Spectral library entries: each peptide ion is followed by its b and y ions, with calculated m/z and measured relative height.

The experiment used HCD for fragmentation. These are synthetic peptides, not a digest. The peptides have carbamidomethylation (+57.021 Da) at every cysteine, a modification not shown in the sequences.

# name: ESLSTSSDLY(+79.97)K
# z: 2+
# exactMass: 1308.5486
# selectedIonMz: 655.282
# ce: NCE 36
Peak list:
mz:147.113 ab:13 y(1)
mz:217.082 ab:28 b(2)
mz:330.166 ab:2 b(3)
mz:390.142 ab:100 y(2)
mz:417.198 ab:1 b(4)
mz:503.227 ab:47 y(3)
mz:618.253 ab:23 y(4)
mz:705.286 ab:39 y(5)
mz:792.318 ab:63 y(6)
mz:893.365 ab:46 y(7)
mz:980.397 ab:64 y(8)
mz:1093.481 ab:12 y(9)
mz:1180.513 ab:1 y(10)

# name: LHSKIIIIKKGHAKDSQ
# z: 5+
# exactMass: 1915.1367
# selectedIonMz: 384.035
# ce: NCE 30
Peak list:
mz:147.076 ab:35 y(1)
mz:233.642 ab:13 b(4)²⁺
mz:251.150 ab:100 b(2)
mz:290.184 ab:30 b(5)²⁺
mz:338.182 ab:21 b(3)
mz:346.726 ab:27 b(6)²⁺
mz:371.212 ab:5 y(10)³⁺
mz:403.268 ab:6 b(7)²⁺
mz:435.725 ab:10 y(8)²⁺
mz:466.277 ab:36 b(4)
mz:499.773 ab:18 y(9)²⁺
mz:556.315 ab:21 y(10)²⁺
mz:579.361 ab:38 b(5)
mz:612.857 ab:14 y(11)²⁺
mz:692.445 ab:24 b(6)
mz:742.348 ab:11 y(7)
mz:805.529 ab:14 b(7)
mz:870.443 ab:7 y(8)

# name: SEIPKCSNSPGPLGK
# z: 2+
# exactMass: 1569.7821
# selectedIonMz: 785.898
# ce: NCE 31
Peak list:
mz:147.113 ab:1 y(1)
mz:204.134 ab:7 y(2)
mz:217.082 ab:29 b(2)
mz:330.166 ab:5 b(3)
mz:414.271 ab:4 y(4)
mz:471.293 ab:3 y(5)
mz:568.345 ab:16 y(6)
mz:572.793 ab:7 y(11)²⁺
mz:621.319 ab:100 y(12)²⁺
mz:655.377 ab:4 y(7)
mz:677.861 ab:16 y(13)²⁺
mz:715.344 ab:2 b(6)
mz:769.420 ab:2 y(8)
mz:856.452 ab:7 y(9)
mz:1003.451 ab:2 b(9)
mz:1016.483 ab:19 y(10)
mz:1144.578 ab:5 y(11)
mz:1157.526 ab:2 b(11)
mz:1241.631 ab:34 y(12)
mz:1367.662 ab:1 b(13)

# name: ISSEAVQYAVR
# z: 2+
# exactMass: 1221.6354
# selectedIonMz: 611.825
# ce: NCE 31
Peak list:
mz:175.119 ab:32 y(1)
mz:201.123 ab:40 b(2)
mz:274.187 ab:13 y(2)
mz:288.155 ab:3 b(3)
mz:318.677 ab:3 y(5)²⁺
mz:345.224 ab:19 y(3)
mz:417.198 ab:5 b(4)
mz:488.235 ab:8 b(5)
mz:508.288 ab:43 y(4)
mz:511.767 ab:3 y(9)²⁺
mz:587.304 ab:4 b(6)
mz:636.346 ab:100 y(5)
mz:735.415 ab:87 y(6)
mz:806.452 ab:100 y(7)
mz:935.495 ab:36 y(8)
mz:1022.527 ab:99 y(9)
mz:1109.559 ab:87 y(10)

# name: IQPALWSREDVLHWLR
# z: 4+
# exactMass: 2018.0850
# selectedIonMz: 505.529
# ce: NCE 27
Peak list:
mz:242.150 ab:13 b(2)
mz:306.174 ab:2 y(4)²⁺
mz:412.250 ab:2 y(6)²⁺
mz:474.282 ab:3 y(3)
mz:537.291 ab:2 y(12)³⁺
mz:560.970 ab:2 y(13)³⁺
mz:593.321 ab:100 y(14)³⁺
mz:611.341 ab:3 y(4)
mz:655.852 ab:3 y(10)²⁺
mz:748.891 ab:6 y(11)²⁺
mz:805.434 ab:10 y(12)²⁺
mz:840.952 ab:7 y(13)²⁺

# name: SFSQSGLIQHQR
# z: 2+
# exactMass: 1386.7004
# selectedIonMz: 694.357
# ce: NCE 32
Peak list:
mz:175.119 ab:13 y(1)
mz:235.108 ab:46 b(2)
mz:303.178 ab:22 y(2)
mz:322.140 ab:10 b(3)
mz:426.246 ab:3 y(7)²⁺
mz:440.236 ab:36 y(3)
mz:450.198 ab:3 b(4)
mz:469.762 ab:12 y(8)²⁺
mz:533.791 ab:8 y(9)²⁺
mz:537.230 ab:4 b(5)
mz:568.295 ab:67 y(4)
mz:577.307 ab:47 y(10)²⁺
mz:594.252 ab:2 b(6)
mz:650.841 ab:7 y(11)²⁺
mz:681.379 ab:45 y(5)
mz:707.336 ab:5 b(7)
mz:794.463 ab:16 y(6)
mz:820.420 ab:1 b(8)
mz:851.485 ab:61 y(7)
mz:938.517 ab:100 y(8)
mz:948.479 ab:1 b(9)
mz:1066.575 ab:19 y(9)
mz:1085.537 ab:2 b(10)
mz:1153.607 ab:41 y(10)
mz:1213.596 ab:2 b(11)

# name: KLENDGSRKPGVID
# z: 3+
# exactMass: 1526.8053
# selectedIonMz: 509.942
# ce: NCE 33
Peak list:
mz:134.045 ab:27 y(1)
mz:242.186 ab:6 b(2)
mz:247.129 ab:32 y(2)
mz:371.229 ab:5 b(3)
mz:403.219 ab:3 y(4)
mz:464.764 ab:51 y(9)²⁺
mz:485.272 ab:3 b(4)
mz:500.271 ab:8 y(5)
mz:514.778 ab:5 b(9)²⁺
mz:522.278 ab:4 y(10)²⁺
mz:563.304 ab:34 b(10)²⁺
mz:579.299 ab:17 y(11)²⁺
mz:591.815 ab:8 b(11)²⁺
mz:600.299 ab:17 b(5)
mz:628.366 ab:3 y(6)
mz:641.349 ab:66 b(12)²⁺
mz:643.820 ab:65 y(12)²⁺
mz:697.891 ab:9 b(13)²⁺
mz:700.362 ab:100 y(13)²⁺
mz:900.453 ab:3 b(8)
mz:928.521 ab:3 y(9)

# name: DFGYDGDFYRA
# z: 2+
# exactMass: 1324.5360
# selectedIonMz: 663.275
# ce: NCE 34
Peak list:
mz:246.156 ab:9 y(2)
mz:263.103 ab:78 b(2)
mz:320.124 ab:66 b(3)
mz:409.219 ab:16 y(3)
mz:483.187 ab:3 b(4)
mz:556.288 ab:66 y(4)
mz:671.315 ab:9 y(5)
mz:728.336 ab:97 y(6)
mz:843.363 ab:100 y(7)
mz:1006.427 ab:25 y(8)
mz:1063.448 ab:91 y(9)

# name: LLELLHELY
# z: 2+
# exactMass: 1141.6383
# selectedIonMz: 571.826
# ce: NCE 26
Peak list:
mz:182.081 ab:100 y(1)
mz:227.175 ab:33 b(2)
mz:356.218 ab:23 b(3)
mz:469.302 ab:12 b(4)
mz:561.267 ab:18 y(4)
mz:787.435 ab:17 y(6)
mz:848.488 ab:28 b(7)
mz:916.477 ab:67 y(7)
mz:961.572 ab:26 b(8)
mz:1029.562 ab:19 y(8)

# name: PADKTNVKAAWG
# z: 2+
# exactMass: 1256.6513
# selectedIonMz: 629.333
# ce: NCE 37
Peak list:
mz:169.097 ab:62 b(2)
mz:262.119 ab:88 y(2)
mz:284.124 ab:100 b(3)
mz:333.156 ab:9 y(3)
mz:412.219 ab:42 b(4)
mz:427.740 ab:21 b(8)²⁺
mz:463.259 ab:35 b(9)²⁺
mz:498.777 ab:40 b(10)²⁺
mz:513.267 ab:17 b(5)
mz:532.288 ab:40 y(5)
mz:627.310 ab:37 b(6)
mz:631.356 ab:10 y(6)
mz:726.378 ab:82 b(7)
mz:745.399 ab:12 y(7)
mz:846.447 ab:17 y(8)
mz:854.473 ab:15 b(8)
mz:925.510 ab:19 b(9)
mz:996.547 ab:32 b(10)
mz:1089.569 ab:10 y(10)
mz:1160.606 ab:9 y(11)

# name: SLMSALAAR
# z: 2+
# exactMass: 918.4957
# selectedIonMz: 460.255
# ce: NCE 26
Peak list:
mz:175.119 ab:4 y(1)
mz:201.123 ab:44 b(2)
mz:246.156 ab:3 y(2)
mz:317.193 ab:9 y(3)
mz:332.164 ab:5 b(3)
mz:360.197 ab:12 y(7)²⁺
mz:419.196 ab:2 b(4)
mz:430.277 ab:17 y(4)
mz:501.314 ab:21 y(5)
mz:588.346 ab:77 y(6)
mz:719.387 ab:100 y(7)